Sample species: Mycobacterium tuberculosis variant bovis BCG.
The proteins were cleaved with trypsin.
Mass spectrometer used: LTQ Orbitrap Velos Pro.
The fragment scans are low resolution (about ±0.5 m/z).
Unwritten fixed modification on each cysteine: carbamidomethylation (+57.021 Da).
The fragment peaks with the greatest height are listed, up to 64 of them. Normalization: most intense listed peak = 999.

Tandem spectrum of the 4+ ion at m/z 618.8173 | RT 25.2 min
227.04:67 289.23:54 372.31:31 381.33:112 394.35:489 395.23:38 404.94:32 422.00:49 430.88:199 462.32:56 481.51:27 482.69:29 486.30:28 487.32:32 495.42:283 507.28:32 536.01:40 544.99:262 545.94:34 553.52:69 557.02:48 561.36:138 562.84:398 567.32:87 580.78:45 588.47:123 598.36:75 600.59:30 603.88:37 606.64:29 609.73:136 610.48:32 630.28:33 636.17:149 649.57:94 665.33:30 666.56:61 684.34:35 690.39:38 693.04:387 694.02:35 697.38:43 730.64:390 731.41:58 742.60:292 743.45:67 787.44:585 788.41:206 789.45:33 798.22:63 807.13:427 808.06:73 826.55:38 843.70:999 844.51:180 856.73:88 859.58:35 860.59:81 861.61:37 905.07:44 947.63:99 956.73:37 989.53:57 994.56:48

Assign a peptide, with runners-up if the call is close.
ASHALSPPVEVSRQPEPEVDTAR
Posterior probability: 0.99

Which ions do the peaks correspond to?
b(16)++ (843.70) | y(7)+ (787.44) | y(7)++ (394.35) | y(14)++ (807.13) | b(16)+++ (562.84) | b(14)++ (730.64) | y(12)++ (693.04) | y(13)++ (742.60) | b(10)++ or y(13)+++ (495.42) | b(11)++ (544.99) | y(7)+ isotope (788.41) | b(9)++ (430.88) | y(17)+++ (636.17) | y(5)+ (561.36) | b(12)++ (588.47) | b(8)++ (381.33) | b(18)-H2O++ (947.63) | y(11)++ (649.57) | y(15)++ (856.73) | b(6)+ (567.32) | b(9)+ (860.59) | b(13)++ (666.56) | b(10)+ (989.53) | y(16)++ (905.07) | y(6)+ (690.39) | b(9)+ isotope (861.61) | b(18)++ (956.73)

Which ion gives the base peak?
m/z 843.70 corresponds to b(16)++, i.e. the first 16 residues (ASHALSPPVEVSRQPE), charge 2+.

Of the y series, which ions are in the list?
y5, y6, y7, y11, y12, y13, y14, y15, y16 and y17.

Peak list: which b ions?
b6, b8, b9, b10, b11, b12, b13, b14, b16 and b18.